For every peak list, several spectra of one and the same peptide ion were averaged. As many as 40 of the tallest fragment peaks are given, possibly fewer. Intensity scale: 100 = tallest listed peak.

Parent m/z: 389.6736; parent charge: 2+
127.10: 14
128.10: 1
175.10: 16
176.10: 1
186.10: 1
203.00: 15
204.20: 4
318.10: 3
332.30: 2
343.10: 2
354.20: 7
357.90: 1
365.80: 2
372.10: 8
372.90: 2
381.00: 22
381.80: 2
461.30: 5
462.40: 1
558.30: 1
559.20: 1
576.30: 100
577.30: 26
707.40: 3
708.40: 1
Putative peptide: AMDEQGK (confidence 99%)
Molecular formula: C30H51N9O13S
Calculated mass: 777.3327 Da
Source protein: DNA-binding protein H-NS (hns, P0ACF8)
Residues the ladder does not order: E4-Q5, G6-K7
Peak labels: a2 175.10, b2 203.00, y2 204.20, b3 318.10, y6^2+ 354.20, precursor-H2O^2+ 381.00, y4 461.30, y4 M+1 462.40, y5 576.30, y5 M+1 577.30, y6 707.40, y6 M+1 708.40

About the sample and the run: Sample: Escherichia coli. Fragmented using CID. Fragments were measured at unit resolution, so match them within 0.5 m/z.